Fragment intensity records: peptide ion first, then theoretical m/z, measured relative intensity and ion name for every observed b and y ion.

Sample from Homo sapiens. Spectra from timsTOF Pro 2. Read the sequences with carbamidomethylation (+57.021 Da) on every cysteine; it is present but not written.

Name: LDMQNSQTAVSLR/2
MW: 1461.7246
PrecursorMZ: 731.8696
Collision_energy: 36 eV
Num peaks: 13
360.1588 63 b3
375.2350 26 y3
474.3035 42 y4
488.2173 67 b4
545.3406 50 y5
646.3882 35 y6
774.4468 63 y7
861.4789 42 y8
918.3986 32 b8
975.5218 100 y9
1103.5803 36 y10
1175.5361 27 b11
1234.6208 8 y11

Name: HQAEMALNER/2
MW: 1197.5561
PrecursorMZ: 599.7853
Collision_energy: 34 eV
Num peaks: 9
337.1619 75 b3
531.2885 39 y4
597.2449 51 b5
668.2820 43 b6
733.3661 58 y6
781.3661 29 b7
862.4088 98 y7
933.4459 100 y8
1061.5044 53 y9

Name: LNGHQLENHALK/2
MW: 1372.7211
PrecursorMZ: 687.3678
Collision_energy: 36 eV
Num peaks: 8
550.2732 45 b5
582.3358 100 y5
663.3573 27 b6
711.3784 65 y6
824.4625 51 y7
906.4428 11 b8
952.5211 66 y8
1114.5388 10 b10

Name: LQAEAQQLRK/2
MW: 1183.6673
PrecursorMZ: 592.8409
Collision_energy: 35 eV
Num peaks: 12
242.1499 31 b2
303.2139 35 y2
313.1870 40 b3
442.2296 33 b4
513.2667 37 b5
544.3566 12 y4
672.4152 36 y5
743.4523 23 y6
769.3839 47 b7
872.4948 22 y7
943.5320 100 y8
1071.5906 38 y9

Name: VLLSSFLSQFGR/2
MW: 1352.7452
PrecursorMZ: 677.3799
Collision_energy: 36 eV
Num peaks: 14
213.1598 100 b2
326.2438 39 b3
379.2088 47 y3
413.2758 35 b4
500.3079 51 b5
507.2674 28 y4
594.2994 49 y5
647.3763 39 b6
707.3835 89 y6
760.4603 55 b7
854.4519 33 y7
941.4839 70 y8
1028.5160 70 y9
1141.6000 35 y10

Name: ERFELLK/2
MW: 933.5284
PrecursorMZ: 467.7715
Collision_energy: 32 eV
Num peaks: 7
260.1969 34 y2
286.1510 41 b2
433.2194 31 b3
562.2620 100 b4
649.3920 31 y5
675.3461 84 b5
788.4301 24 b6

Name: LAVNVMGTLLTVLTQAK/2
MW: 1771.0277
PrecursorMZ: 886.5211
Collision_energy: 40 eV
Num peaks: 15
284.1969 83 b3
398.2398 72 b4
447.2562 60 y4
497.3082 29 b5
560.3402 61 y5
628.3487 72 b6
659.4086 65 y6
760.4564 26 y7
786.4178 20 b8
873.5404 25 y8
899.5019 43 b9
986.6245 64 y9
1144.6936 100 y11
1275.7341 53 y12
1488.8455 64 y14

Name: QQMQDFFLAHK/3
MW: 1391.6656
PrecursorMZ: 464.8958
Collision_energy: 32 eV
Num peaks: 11
284.1717 100 y2
355.2088 74 y3
388.1649 35 b3
468.2929 47 y4
516.2235 76 b4
615.3613 24 y5
631.2504 37 b5
762.4297 57 y6
778.3188 12 b6
877.4567 26 y7
1005.5153 12 y8

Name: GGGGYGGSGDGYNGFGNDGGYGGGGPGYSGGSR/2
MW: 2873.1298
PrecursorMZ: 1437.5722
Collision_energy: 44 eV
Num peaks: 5
376.1939 100 y4
765.2798 55 b10
894.4064 73 y10
1285.5557 78 y15
1571.6470 36 y18

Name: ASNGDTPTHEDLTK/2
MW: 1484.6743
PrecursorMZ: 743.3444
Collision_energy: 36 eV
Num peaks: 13
330.1408 52 b4
361.2445 54 y3
445.1678 29 b5
476.2715 29 y4
546.2155 52 b6
605.3141 44 y5
744.3159 100 b8
843.4207 23 y7
881.3748 59 b9
940.4734 36 y8
1041.5211 52 y9
1125.4443 48 b11
1213.5696 79 y11